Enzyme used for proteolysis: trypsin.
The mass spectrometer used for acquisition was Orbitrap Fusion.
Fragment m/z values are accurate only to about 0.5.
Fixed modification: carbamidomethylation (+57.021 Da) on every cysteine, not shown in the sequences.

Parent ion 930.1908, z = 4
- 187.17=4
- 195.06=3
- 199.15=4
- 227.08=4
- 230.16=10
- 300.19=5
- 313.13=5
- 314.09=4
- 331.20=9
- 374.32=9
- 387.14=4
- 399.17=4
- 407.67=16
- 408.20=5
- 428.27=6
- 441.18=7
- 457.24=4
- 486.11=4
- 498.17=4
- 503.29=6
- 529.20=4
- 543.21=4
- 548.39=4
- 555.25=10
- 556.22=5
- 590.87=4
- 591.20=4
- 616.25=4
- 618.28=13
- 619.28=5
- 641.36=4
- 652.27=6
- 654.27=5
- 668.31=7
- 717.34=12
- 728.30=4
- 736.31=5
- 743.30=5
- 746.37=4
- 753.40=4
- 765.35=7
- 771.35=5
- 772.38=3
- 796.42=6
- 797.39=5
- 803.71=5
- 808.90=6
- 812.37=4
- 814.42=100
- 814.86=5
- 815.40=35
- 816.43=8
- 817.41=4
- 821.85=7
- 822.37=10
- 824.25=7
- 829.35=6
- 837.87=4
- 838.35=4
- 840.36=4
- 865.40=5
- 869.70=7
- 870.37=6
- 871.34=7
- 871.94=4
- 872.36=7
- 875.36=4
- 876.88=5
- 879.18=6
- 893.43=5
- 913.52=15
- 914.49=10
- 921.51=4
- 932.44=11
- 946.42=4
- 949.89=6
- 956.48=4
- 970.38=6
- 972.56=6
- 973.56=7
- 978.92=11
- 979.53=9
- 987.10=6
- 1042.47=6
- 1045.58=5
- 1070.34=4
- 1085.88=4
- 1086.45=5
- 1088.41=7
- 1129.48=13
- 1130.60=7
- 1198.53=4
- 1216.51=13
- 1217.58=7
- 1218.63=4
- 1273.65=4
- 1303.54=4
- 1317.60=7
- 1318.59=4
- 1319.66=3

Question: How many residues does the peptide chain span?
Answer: Peptide length = 34 residues.

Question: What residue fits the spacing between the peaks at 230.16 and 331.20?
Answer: The separation is 101.04, consistent with threonine (T) at residue mass 101.05.

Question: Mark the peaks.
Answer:
y3 +NLK	374.32
y4 +E	503.29
y5 +D	618.28
y6 +V	717.34
y7 +P	814.42
y7++	407.67
y8 +V	913.52
y9 +E	1042.47
y10 +S	1129.48
y11 +S	1216.51
y12 +T	1317.60
b2 +TQ	230.16
b3 +T	331.20
y7-H2O	796.42
b3-H2O	313.13
b4-H2O	441.18
b5-NH3	543.21
b10-NH3	1086.45
y5 iso1	619.28
y8 iso1	914.49
y10 iso1	1130.60
y11 iso1	1217.58

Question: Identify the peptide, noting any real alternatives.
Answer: TQTQTDVEAEKSPEIQADVDSQTSSEVPVDENLK
Confidence: confident, 99%

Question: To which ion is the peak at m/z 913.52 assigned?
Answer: The peak at m/z 913.52 belongs to y8, i.e. the last 8 residues (VPVDENLK), charge 1+.

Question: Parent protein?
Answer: Tetratricopeptide TPR_2 (Tery_3314, Q10ZA6), residues 531 to 564.

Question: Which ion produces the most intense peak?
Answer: The peak at m/z 814.42 is assigned to y7, which represents the last 7 residues (PVDENLK), charge 1+.

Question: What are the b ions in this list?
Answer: b2 and b3.